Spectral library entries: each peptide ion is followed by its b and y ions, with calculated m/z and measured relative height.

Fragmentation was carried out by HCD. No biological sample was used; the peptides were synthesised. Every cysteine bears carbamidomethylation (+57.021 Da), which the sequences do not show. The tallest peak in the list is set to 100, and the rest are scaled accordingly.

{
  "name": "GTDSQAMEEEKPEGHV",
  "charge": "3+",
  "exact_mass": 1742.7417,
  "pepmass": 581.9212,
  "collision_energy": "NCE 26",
  "mz_array": [118.086,159.076,255.145,274.103,312.167,333.682,361.135,398.203,462.725,489.194,527.246,538.262,560.231,592.766,628.285,666.357,692.314,735.830,793.344,795.400,924.442,1053.485,1184.525,1255.562],
  "intensity_array": [2.2,28.1,3.4,6.2,3.7,2.8,5.2,3.1,3.0,4.3,13.3,18.4,2.1,29.3,67.9,6.5,23.0,47.5,100.0,6.7,7.1,11.6,6.1,4.6],
  "ion": ["y1+","b2+","y2+","b3+","y3+","y6++","b4+","y7++","y8++","b5+","y9++","y5+","b6+","y10++","y11++","y6+","y12++","y13++","y14++","y7+","y8+","y9+","y10+","y11+"]
}

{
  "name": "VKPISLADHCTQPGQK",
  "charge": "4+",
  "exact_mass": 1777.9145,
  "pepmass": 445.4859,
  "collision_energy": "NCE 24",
  "mz_array": [147.113,215.126,228.171,263.173,275.171,319.715,332.193,355.234,381.173,408.213,409.695,418.868,429.246,438.307,450.899,478.224,517.924,525.340,535.738,557.304,560.623,561.292,571.256,611.816,627.798,638.424,658.352,671.314,675.845,727.856,776.383,818.383],
  "intensity_array": [6.1,15.5,15.1,3.7,2.5,2.4,11.8,0.7,0.7,1.7,0.7,1.4,100.0,2.6,0.7,11.7,11.5,12.8,12.1,3.6,8.8,7.5,58.3,13.2,25.7,3.3,2.7,20.4,3.6,1.9,2.4,5.0],
  "ion": ["y1+","y4++","b2+","b5++","y2+","b6++","y3+","b7++","y10+++","b11+++","y7++","y11+++","y4+","b4+","b12+++","y8++","y14+++","b5+","y9++","y5+","y15+++","b10++","y10++","b11++","y11++","b6+","y6+","y12++","b12++","y13++","y14++","y7+"]
}

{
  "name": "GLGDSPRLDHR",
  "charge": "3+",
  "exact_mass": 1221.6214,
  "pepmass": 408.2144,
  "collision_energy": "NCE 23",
  "mz_array": [171.113,175.119,228.134,312.178,440.741,498.254,526.765],
  "intensity_array": [9.9,2.6,0.9,17.5,9.3,4.7,100.0],
  "ion": ["b2+","y1+","b3+","y2+","y7++","y8++","y9++"]
}

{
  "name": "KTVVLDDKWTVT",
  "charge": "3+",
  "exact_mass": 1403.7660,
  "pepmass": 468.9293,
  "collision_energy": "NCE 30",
  "mz_array": [120.066,219.134,230.150,329.218,428.287,541.371,543.303,593.827,634.356,643.361,656.398,749.383,771.425,864.410,899.520,1085.599],
  "intensity_array": [100.0,4.7,6.8,12.1,29.9,14.6,4.0,14.0,3.4,3.6,8.8,1.8,7.6,1.6,6.7,1.2],
  "ion": ["y1+","y2+","b2+","b3+","b4+","b5+","b9++","b10++","y5+","b11++","b6+","y6+","b7+","y7+","b8+","b9+"]
}

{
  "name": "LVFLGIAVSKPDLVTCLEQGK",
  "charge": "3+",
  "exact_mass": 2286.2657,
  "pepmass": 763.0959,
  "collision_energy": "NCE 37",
  "mz_array": [147.113,204.134,213.160,332.193,360.228,461.235,530.334,574.320,630.319,694.366,734.350,737.882,787.416,822.935,835.398,907.988,934.466,1038.064,1047.550,1162.577,1259.630,1387.725,1474.757,1573.825,1644.863],
  "intensity_array": [7.2,18.8,100.0,17.5,34.8,14.0,4.5,12.3,6.2,7.3,16.3,3.3,3.4,6.7,32.4,5.7,10.3,3.0,9.1,3.4,56.9,4.3,9.9,2.3,2.4],
  "ion": ["y1+","y2+","b2+","y3+","b3+","y4+","b5+","y5+","y11++","y12++","y6+","y13++","y14++","y15++","y7+","y17++","y8+","y19++","y9+","y10+","y11+","y12+","y13+","y14+","y15+"]
}